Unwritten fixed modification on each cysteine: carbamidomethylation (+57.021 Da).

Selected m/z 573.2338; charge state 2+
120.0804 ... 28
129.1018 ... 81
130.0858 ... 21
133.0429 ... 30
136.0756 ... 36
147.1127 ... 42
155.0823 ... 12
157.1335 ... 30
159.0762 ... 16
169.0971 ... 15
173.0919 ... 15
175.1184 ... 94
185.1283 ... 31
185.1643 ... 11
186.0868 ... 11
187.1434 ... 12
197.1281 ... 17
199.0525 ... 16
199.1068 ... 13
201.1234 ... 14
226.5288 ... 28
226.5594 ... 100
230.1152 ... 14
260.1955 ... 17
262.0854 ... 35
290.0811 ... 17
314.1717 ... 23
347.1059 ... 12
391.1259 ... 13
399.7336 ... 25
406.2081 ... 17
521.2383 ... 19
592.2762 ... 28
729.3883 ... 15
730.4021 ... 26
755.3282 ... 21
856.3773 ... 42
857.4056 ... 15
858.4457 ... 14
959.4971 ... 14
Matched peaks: [(147.1127, "y1 +K"), (406.2081, "y3 +CV"), (521.2383, "y4 +D"), (592.2762, "y5 +A"), (755.3282, "y6 +Y"), (856.3773, "y7 +T"), (290.0811, "b2 +CE"), (391.1259, "b3 +T"), (129.1018, "y1-H2O"), (130.0858, "y1-NH3"), (133.0429, "a1"), (262.0854, "a2"), (136.0756, "immonium Y")]
ID: CETYADCVK (99%)
Mods: only the fixed ones
Theoretical neutral mass: 1144.4529 Da
Error: +0.1 ppm
Matched intensity: 39%
Neutral mass: 1144.453 Da
Order not fixed by the main ion series: C1-E2, C7-V8

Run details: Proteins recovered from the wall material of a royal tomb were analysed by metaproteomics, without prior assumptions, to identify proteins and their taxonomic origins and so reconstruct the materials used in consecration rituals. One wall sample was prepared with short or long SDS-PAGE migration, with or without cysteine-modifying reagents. Sample details: material: tomb wall material. The peptides come from proteins digested with trypsin. Acquisition instrument: Orbitrap Exploris 480.